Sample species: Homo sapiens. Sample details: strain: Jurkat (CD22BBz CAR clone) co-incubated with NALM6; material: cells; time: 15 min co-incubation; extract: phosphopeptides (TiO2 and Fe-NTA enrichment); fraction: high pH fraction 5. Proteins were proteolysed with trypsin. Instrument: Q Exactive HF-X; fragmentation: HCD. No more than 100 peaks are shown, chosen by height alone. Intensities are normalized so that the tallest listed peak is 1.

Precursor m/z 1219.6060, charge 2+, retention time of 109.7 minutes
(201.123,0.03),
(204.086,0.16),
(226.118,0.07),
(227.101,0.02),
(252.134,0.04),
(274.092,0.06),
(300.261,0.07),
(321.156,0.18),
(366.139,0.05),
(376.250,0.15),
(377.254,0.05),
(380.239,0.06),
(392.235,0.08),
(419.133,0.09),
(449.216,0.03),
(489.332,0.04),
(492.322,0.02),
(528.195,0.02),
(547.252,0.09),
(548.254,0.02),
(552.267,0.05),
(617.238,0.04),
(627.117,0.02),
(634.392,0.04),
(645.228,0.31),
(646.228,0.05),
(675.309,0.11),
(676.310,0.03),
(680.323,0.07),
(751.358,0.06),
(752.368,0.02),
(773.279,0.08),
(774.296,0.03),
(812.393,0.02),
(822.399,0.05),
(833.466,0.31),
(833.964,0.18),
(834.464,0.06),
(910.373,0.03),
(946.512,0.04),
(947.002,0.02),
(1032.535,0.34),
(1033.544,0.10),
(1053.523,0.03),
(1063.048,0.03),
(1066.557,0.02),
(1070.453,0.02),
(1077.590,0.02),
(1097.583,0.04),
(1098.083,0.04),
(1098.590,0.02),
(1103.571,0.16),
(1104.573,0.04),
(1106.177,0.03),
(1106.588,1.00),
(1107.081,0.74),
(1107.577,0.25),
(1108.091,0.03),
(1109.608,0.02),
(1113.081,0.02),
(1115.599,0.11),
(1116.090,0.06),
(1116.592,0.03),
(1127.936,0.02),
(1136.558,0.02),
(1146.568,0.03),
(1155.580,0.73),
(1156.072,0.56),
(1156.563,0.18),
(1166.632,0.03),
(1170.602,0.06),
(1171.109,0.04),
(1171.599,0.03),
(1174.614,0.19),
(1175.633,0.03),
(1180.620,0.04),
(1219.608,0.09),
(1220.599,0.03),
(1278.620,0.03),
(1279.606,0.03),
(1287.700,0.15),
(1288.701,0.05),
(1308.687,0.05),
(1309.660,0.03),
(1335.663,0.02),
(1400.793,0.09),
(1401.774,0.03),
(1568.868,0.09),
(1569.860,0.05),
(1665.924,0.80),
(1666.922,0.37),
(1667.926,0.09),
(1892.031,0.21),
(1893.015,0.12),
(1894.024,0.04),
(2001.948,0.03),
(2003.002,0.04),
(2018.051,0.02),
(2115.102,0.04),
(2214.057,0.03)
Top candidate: GAPPGS[Phospho]PEPPALLAAPLAAGAC[Carbamidomethyl]PGGR[Label:13C(6)] (firm, 99%)
Chemical formula: C97[13C]6H167N30O34PS | Calculated mass: 2437.1921 Da | Cleavages seen: 15 of 25 | Protein: Microtubule cross-linking factor 1 (MTCL1, Q9Y4B5) | Species: Homo sapiens | Precursor neutral mass: 2437.197 Da
Peak identities:
m/z 392.235: y4
m/z 552.267: y5 +C[Carbamidomethyl]
m/z 680.323: y7 +GA
m/z 751.358: y8 +A
m/z 822.399: y9 +A
m/z 1032.535: y11 +PL
m/z 1103.571: y12 +A
m/z 1174.614: y13 +A
m/z 1287.700: y14 +L
m/z 1400.793: y15 +L
m/z 1568.868: y17 +PA
m/z 1665.924: y18 +P
m/z 833.466: y18 2+
m/z 1892.031: y20 +PE
m/z 946.512: y20 2+
m/z 1155.580: y24 2+
m/z 226.118: b3 +GAP
m/z 773.279: b8
m/z 2018.051: y22-H3PO4
m/z 2115.102: y23-H3PO4
m/z 1106.588: y24-H3PO4 2+
m/z 1146.568: y24-H2O 2+
m/z 449.216: b6-H3PO4
m/z 675.309: b8-H3PO4
m/z 1166.632: b13-H3PO4
m/z 1308.687: b15-H3PO4
m/z 1170.602: precursor-H3PO4 2+
m/z 1219.608: precursor 2+
m/z 227.101: internal PE
m/z 252.134: internal PPG
m/z 419.133: internal PPGS[Phospho]
m/z 492.322: internal PPALL
m/z 645.228: internal PPGS[Phospho]PE
m/z 646.228: internal PPGS[Phospho]PE 13C
m/z 676.310: b8-H3PO4 13C
m/z 752.368: y8 13C
m/z 833.964: y18 2+ 13C
m/z 834.464: y18 2+ 13C2
m/z 1033.544: y11 13C
m/z 1104.573: y12 13C
m/z 1107.081: y24-H3PO4 2+ 13C
m/z 1107.577: y24-H3PO4 2+ 13C2
m/z 1156.072: y24 2+ 13C
m/z 1171.109: precursor-H3PO4 2+ 13C
m/z 1288.701: y14 13C
m/z 1569.860: y17 13C
m/z 1666.922: y18 13C
m/z 1667.926: y18 13C2